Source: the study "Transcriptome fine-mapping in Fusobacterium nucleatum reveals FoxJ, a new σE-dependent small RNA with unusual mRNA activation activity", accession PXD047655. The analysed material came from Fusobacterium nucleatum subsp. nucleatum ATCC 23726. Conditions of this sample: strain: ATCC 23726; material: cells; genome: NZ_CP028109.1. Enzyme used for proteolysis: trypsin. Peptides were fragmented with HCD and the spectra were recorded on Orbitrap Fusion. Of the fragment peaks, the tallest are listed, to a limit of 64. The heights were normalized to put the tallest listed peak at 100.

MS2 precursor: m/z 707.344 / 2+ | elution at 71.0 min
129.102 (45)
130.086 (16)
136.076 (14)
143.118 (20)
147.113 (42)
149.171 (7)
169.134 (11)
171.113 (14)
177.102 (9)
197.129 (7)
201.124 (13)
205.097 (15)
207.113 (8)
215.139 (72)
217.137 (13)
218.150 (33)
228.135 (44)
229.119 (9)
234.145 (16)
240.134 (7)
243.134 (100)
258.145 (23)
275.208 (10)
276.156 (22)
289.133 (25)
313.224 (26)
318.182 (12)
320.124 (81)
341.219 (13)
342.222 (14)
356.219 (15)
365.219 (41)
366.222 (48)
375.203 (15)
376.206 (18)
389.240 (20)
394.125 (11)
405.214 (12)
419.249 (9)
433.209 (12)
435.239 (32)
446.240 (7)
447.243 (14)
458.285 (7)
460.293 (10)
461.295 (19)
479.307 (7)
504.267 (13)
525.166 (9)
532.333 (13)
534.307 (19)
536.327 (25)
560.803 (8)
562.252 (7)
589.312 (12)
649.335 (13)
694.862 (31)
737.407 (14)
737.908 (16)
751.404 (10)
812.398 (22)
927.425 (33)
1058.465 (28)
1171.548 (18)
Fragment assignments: {"147.11": "y_1 +K", "275.21": "y_2 +K", "435.24": "y_3 +C(cam)", "534.31": "y_4 +V", "649.34": "y_5 +D", "812.40": "y_6 +Y", "927.43": "y_7 +D", "1058.47": "y_8 +M", "1171.55": "y_9 +L", "243.13": "b_2 +IE", "356.22": "b_3 +L", "129.10": "y_1-H2O", "130.09": "y_1-NH3", "215.14": "a_2", "394.13": "int DYD", "525.17": "int MDYD", "136.08": "Imm-Y"}
Proposed peptide: IELMDYDVC(cam)KK, probability 99%
PTMs: carbamidomethylation on C9 | Chemical formula: C61H100N14O20S2 | Explained intensity: 38% | Bond coverage: 9 of 10 | Protein match: Pyruvate synthase (nifJ, D5RDA3) | Location: 185-195 | Organism: Fusobacterium nucleatum